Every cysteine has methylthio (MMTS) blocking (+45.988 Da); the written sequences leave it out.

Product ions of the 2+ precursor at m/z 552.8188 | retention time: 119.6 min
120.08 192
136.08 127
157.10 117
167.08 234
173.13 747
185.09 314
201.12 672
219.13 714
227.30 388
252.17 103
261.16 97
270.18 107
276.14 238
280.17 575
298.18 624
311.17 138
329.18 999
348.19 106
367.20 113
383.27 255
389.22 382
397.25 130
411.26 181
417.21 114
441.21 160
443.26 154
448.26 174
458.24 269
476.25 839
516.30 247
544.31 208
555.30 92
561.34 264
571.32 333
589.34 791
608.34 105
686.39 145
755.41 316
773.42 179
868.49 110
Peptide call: SLQFLPSIIS
Estimated confidence: secure, 99%
Other candidates: none found
Calculated mass: 1103.6227 Da; Bonds covered: 7 of 9; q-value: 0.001; Measured neutral mass: 1103.623 Da; Peptide ends: one end was not made by the enzyme
Annotated peaks: immonium F (120.08), int PS-CO (157.10), int PS-H2O (167.08), a2 (173.13), int PS (185.09), b2 (201.12), y2 (219.13), int FL (261.16), int QF (276.14), int LPS-H2O (280.17), int LPS (298.18), b3-H2O (311.17), b3 (329.18), int LQF (389.22), int LPSI (411.26), a4 (448.26), b4-H2O (458.24), b4 (476.25), y5 (516.30), a5 (561.34), b5-H2O (571.32), b5 (589.34), b6 (686.39), b7-H2O (755.41), b7 (773.42), b8-H2O (868.49)

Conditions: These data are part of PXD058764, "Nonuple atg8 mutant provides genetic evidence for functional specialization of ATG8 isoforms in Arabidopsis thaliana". The sample analysed here came from Arabidopsis thaliana. Sample details: strain: Col-0; material: seedlings, 7-day-old; extract: streptavidin pull-down of biotinylated proteins, on-bead trypsin digest. Digestion protease: trypsin. Which instrument and fragmentation? Orbitrap Exploris 480 and HCD.